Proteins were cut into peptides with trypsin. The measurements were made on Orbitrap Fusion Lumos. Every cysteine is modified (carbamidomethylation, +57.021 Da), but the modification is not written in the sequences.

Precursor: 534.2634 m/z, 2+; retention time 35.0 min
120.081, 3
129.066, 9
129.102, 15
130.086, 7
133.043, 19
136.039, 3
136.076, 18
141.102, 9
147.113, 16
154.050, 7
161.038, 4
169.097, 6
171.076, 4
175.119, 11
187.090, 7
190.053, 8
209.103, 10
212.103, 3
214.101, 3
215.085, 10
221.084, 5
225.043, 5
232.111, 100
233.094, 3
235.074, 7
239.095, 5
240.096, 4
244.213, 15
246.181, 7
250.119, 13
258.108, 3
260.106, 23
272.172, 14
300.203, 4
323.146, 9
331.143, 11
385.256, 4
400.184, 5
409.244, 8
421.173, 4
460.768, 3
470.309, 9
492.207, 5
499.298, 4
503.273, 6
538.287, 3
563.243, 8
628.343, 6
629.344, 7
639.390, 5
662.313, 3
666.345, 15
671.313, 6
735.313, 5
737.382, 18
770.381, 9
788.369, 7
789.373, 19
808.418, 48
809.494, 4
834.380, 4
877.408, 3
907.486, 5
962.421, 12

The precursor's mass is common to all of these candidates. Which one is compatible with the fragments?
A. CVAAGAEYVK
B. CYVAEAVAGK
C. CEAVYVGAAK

A

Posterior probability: 99%
Fragment annotation:
- y1, 147.113
- y2, 246.181
- y3, 409.244
- y4, 538.287
- y6, 666.345
- y7, 737.382
- y8, 808.418
- y9, 907.486
- b2, 260.106
- b3, 331.143
- y1-H2O, 129.102
- y1-NH3, 130.086
- a1, 133.043
- a2, 232.111
- AG internal, 129.066
- GAE-H2O internal, 240.096
- GAE internal, 258.108
- GAEY internal, 421.173
- Imm-Y, 136.076
Probably co-isolated: NYCENPIR (2+), giving y1 175.119, y3 385.256, y4 499.298, y5 628.343, y6 788.369